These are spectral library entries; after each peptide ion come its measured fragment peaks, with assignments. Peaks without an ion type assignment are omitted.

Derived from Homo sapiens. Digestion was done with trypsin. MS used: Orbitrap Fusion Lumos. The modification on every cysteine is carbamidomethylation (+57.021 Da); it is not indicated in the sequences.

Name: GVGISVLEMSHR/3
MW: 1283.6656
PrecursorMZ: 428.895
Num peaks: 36
129.102 100 a2
143.117 41 int GI-CO
157.097 13 b2
158.091 2 y1-NH3
159.112 24 int SV-CO
171.112 12 int GI
173.128 3 int IS-CO
175.118 16 y1
183.112 2 int IS-H2O
185.164 10 int VL-CO
187.107 9 int SV
201.123 6 int IS
213.159 5 int VL
214.118 5 b3
215.139 3 int LE-CO
240.134 16 int GIS-H2O
243.134 5 int LE
258.145 13 int GIS
282.182 3 int ISV-H2O
295.151 3 y2-NH3
300.192 2 int ISV
312.178 4 y2
357.213 2 int VGIS
386.692 10 y6²⁺
399.210 15 y3
436.229 3 y7²⁺
479.742 8 y8²⁺
495.293 3 b6-H2O
530.251 30 y4
641.279 3 y5-H2O
659.293 45 y5
754.366 2 y6-H2O
755.354 3 y6-NH3
772.377 62 y6
871.445 12 y7
958.477 36 y8
Confidence: confident, 99%

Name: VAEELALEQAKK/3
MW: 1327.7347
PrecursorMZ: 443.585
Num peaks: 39
129.102 35 y1-H2O
130.086 10 y1-NH3
143.117 54 a2
147.112 29 y1
157.133 11 int LA-CO
171.112 27 b2
173.092 38 int AE-CO
185.127 13 int LA
200.139 23 int AK
201.086 56 int AE
215.138 17 int EL-CO
231.097 14 int EE-CO
241.082 12 int EE-H2O
243.133 10 int EL
258.106 8 int EQ
259.092 28 int EE
275.207 16 y2
314.171 7 int ELA
330.130 36 int AEE
346.244 13 y3
354.166 25 int EEL-H2O
371.193 8 int LEQ
372.178 12 int EEL
394.236 11 y7²⁺
450.779 11 y8²⁺
457.276 12 y4-NH3
474.305 17 y4
506.293 10 y9-H2O²⁺
515.303 9 y9²⁺
570.817 13 y10-H2O²⁺
571.312 14 y10-NH3²⁺
579.819 7 y10²⁺
585.334 12 y5-H2O
603.346 49 y5
615.337 16 y11²⁺
716.431 59 y6
787.466 100 y7
900.549 42 y8
1029.594 20 y9
Confidence: confident, 99%